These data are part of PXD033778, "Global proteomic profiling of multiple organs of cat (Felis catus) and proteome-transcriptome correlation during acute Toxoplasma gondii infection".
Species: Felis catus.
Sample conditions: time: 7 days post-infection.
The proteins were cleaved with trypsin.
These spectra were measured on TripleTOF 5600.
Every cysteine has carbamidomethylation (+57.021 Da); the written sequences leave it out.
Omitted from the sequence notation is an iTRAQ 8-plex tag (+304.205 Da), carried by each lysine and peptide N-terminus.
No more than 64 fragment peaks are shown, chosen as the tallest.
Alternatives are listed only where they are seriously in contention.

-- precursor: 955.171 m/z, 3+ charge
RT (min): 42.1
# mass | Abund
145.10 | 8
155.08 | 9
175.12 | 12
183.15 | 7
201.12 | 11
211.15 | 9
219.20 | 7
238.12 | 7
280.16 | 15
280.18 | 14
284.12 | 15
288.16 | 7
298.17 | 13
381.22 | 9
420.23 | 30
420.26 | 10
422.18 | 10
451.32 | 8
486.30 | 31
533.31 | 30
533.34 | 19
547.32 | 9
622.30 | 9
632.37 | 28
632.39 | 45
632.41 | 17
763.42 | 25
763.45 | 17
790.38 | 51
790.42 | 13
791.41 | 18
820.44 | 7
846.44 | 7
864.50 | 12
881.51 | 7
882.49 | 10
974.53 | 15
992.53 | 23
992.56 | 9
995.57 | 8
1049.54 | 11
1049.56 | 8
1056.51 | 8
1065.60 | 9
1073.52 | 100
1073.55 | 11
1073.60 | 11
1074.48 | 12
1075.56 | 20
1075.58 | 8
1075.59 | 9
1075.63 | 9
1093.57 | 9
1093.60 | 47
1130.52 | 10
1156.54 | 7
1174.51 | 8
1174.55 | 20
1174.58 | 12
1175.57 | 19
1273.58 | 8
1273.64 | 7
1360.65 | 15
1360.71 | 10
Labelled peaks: [(175.12, "y1"), (422.18, "y3"), (622.30, "y5"), (790.38, "y7"), (1073.52, "y10"), (1174.55, "y11"), (1273.64, "y12"), (1360.65, "y13"), (420.23, "b1"), (632.39, "b3"), (763.42, "b4"), (992.53, "b6"), (1093.60, "b7"), (1156.54, "y11-H2O"), (974.53, "b6-H2O"), (1075.58, "b7-H2O"), (1065.60, "a7"), (155.08, "int(PG)"), (201.12, "int(LS)"), (284.12, "int(PGE)"), (288.16, "int(SLS)"), (298.17, "int(PLS)")]
Ranked matches:
#1 DIVMTQTPLSLSVTPGEPASISCR	confident, 99%
Matched intensity: 49%
Bonds covered: 13 of 23
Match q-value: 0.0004
Neutral mass: 2862.491 Da
Residues the ladder does not order: I2-V3, T5-Q6, P8-L11, P15-E17, P18-A19, S20-I21, S22-C23